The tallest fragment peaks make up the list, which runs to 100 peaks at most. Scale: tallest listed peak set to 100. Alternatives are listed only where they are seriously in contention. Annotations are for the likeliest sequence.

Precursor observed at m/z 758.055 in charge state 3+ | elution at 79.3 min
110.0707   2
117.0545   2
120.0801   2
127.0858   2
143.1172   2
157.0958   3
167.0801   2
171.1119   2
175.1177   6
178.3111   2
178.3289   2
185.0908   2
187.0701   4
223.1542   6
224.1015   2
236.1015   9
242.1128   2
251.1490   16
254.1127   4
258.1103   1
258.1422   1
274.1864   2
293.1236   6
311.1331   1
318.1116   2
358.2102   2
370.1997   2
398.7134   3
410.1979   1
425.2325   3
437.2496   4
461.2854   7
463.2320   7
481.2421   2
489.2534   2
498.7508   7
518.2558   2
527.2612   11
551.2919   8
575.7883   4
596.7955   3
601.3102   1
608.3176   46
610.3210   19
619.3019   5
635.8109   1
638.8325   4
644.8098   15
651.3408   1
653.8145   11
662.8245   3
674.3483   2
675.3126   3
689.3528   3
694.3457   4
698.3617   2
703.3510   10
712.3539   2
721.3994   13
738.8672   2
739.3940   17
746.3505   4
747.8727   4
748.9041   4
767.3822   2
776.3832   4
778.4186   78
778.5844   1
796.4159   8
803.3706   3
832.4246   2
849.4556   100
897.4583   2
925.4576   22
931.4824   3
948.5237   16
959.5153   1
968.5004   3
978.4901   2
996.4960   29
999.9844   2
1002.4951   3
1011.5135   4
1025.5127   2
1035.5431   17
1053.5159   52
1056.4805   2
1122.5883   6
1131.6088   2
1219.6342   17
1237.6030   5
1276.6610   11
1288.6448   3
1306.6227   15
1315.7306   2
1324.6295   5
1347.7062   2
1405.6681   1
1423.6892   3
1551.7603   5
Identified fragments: 175.12 (y1 +R), 274.19 (y2 +V), 437.25 (y3 +Y), 551.29 (y4 +N), 608.32 (y5 +G), 721.40 (y6 +I), 778.42 (y7 +G), 849.46 (y8 +A), 425.23 (y8²⁺), 948.52 (y9 +V), 1122.59 (y11 +SS), 1219.63 (y12 +P), 610.32 (y12²⁺), 1276.66 (y13 +G), 638.83 (y13²⁺), 1347.71 (y14 +A), 674.35 (y14²⁺), 738.87 (y15²⁺ +E), 767.38 (y16²⁺ +G), 1011.51 (y20²⁺), 251.15 (b2 +HL), 461.29 (b4 +PL), 739.39 (b6 +FM), 370.20 (b6²⁺), 796.42 (b7 +G), 398.71 (b7²⁺), 925.46 (b8 +E), 463.23 (b8²⁺), 996.50 (b9 +A), 498.75 (b9²⁺), 1053.52 (b10 +G), 527.26 (b10²⁺), 575.79 (b11²⁺ +P), 1237.60 (b12 +S), 619.30 (b12²⁺), 1324.63 (b13 +S), 662.82 (b13²⁺), 1423.69 (b14 +V), 712.35 (b14²⁺), 747.87 (b15²⁺ +A), 1551.76 (b16 +G), 776.38 (b16²⁺), 999.98 (b20²⁺), 832.42 (y8-NH3), 1002.50 (y20-H2O²⁺), 978.49 (b9-H2O), 518.26 (b10-H2O²⁺), 1306.62 (b13-H2O), 653.81 (b13-H2O²⁺), 703.35 (b14-H2O²⁺), 223.15 (a2), 897.46 (a8), 968.50 (a9), 143.12 (internal VA-CO), 157.10 (internal PS-CO), 167.08 (internal PS-H2O), 171.11 (internal VA), 185.09 (internal PS), 187.07 (internal GE), 224.10 (internal GPS-H2O), 242.11 (internal GPS), 258.11 (internal GEA), 258.14 (internal SVA), 318.11 (internal MGE), 358.21 (internal PLF), 489.25 (internal PLFM), 675.31 (internal PLFMGE), 110.07 (imm. H), 120.08 (imm. F)
Sequences that fit:
  HLPLFMGEAGPSSVAGIGNYVR: confident, 99%
Molecular formula: C102H158N28O29S; Monoisotopic mass: 2271.1470 Da; Backbone bonds with an ion: 18 of 21; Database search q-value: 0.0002; Observed mass: 2271.143 Da

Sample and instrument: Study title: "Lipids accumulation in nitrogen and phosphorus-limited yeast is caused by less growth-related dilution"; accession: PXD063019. Species listed for the study: Yarrowia lipolytica and Rhodotorula toruloides. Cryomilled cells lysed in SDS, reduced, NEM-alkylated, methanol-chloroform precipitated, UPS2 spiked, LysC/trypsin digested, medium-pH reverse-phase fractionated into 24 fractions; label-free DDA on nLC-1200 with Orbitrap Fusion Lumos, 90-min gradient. Experimental condition: strain: IFO0880; material: cells; method: label-free data-dependent acquisition, Orbitrap Fusion Lumos. Protease for the digest: trypsin. Which fragmentation method? HCD.